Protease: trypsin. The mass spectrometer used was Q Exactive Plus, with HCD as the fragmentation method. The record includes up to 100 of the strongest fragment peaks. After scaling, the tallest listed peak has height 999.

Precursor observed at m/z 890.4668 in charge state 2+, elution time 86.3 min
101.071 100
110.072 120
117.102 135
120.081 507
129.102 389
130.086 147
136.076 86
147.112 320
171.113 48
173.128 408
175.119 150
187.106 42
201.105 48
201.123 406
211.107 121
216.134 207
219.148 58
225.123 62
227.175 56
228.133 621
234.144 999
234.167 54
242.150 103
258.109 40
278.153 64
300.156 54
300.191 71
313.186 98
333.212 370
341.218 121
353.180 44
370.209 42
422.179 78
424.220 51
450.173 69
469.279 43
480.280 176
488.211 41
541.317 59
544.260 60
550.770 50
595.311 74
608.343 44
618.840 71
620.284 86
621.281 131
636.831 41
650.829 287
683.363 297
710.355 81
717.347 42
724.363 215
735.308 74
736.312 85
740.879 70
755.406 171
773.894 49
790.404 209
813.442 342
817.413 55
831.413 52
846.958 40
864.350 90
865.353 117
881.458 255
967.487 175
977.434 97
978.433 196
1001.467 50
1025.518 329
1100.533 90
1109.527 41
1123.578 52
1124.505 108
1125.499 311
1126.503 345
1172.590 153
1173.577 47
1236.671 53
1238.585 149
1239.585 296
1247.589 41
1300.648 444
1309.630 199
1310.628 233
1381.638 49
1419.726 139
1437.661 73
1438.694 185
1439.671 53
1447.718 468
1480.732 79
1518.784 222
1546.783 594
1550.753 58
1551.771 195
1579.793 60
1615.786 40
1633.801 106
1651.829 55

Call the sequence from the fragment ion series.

For the precursor at m/z 890.4668 in charge state 2+, the neutral mass is 1778.919 Da.

y ions, from the C-terminus, starting at water plus a proton (19.018):
y1 147.112: +128.094 = K
y2 234.144: +87.032 = S
y3 333.212: +99.068 = V
y4 480.280: +147.068 = F
y5 608.343: +128.063 = Q
y6 755.406: +147.063 = F
y8 967.487: +212.081 = a gap (could be D + P, in either order)
y9 1123.578: +156.091 = R
y10 1236.671: +113.093 = L/I
y12 1480.732: +244.061 = a gap (could be D + E, in either order)
y13 1579.793: +99.061 = V
Last y ion to whole peptide (MH+): 200.13 = a gap (could be L/I + S, or T + V, in either order)

The b ions, taken from the N-terminus, build up from a proton (1.007):
b2 201.123: +200.116 = a gap (could be L/I + S, or T + V, in either order)
b3 300.191: +99.068 = V
b5 544.260: +244.069 = a gap (could be D + E, or M(+15.99) + P, in either order)
b7 813.442: +269.182 = a gap (could be L/I + R, in either order)
b9 1025.518: +212.076 = a gap (could be D + P, in either order)
b10 1172.590: +147.072 = F
b11 1300.648: +128.058 = Q
b12 1447.718: +147.070 = F
b13 1546.783: +99.065 = V
What remains between the final b ion and the whole peptide (MH+, less water)? 215.13 = a gap (could be K + S, in either order)

Together the steps give <gap 200.116>V<gap 244.069>LR<gap 212.076>FQFVSK, with each open stretch written as its mass. Any L could be I.

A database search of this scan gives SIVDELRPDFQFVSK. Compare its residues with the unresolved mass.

- SI: calculated 200.116, observed 200.116
- DE: calculated 244.070, observed 244.069
- PD: calculated 212.080, observed 212.076
Calculated mass 1778.920 Da; observed 1778.919 Da.

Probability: 0.99
Peak annotations:
| m/z | ion |
|---|---|
| 234.144 | y2 |
| 1546.783 | b13 |
| 120.081 | imm F |
| 1447.718 | b12 |
| 1300.648 | b11 |
| 173.128 | a2 |
| 201.123 | b2 |
| 129.102 | y1-18 |
| 333.212 | y3 |
| 813.442 | b7 |
| 1025.518 | b9 |
| 147.112 | y1 |
| 683.363 | y11^2 |
| 650.829 | b11^2 |
| 881.458 | precursor-18^2 |
| 1518.784 | a13 |
| 724.363 | b12^2 |
| 790.404 | y13^2 |
| 216.134 | y2-18 |
| 480.280 | y4 |
| 967.487 | y8 |
| 755.406 | y6 |
| 1172.590 | b10 |
| 130.086 | y1-17 |
| 1419.726 | a12 |
| 101.071 | imm Q |
| 1480.732 | y12 |
| 300.191 | b3 |
| 618.840 | y10^2 |
| 740.879 | y12^2 |
| 1579.793 | y13 |
| 544.260 | b5 |
| 817.413 | b14^2 |
| 1236.671 | y10 |
| 1123.578 | y9 |
| 773.894 | b13^2 |
| 608.343 | y5 |
| 187.106 | internal-VS |
| 488.211 | internal-PDFQ |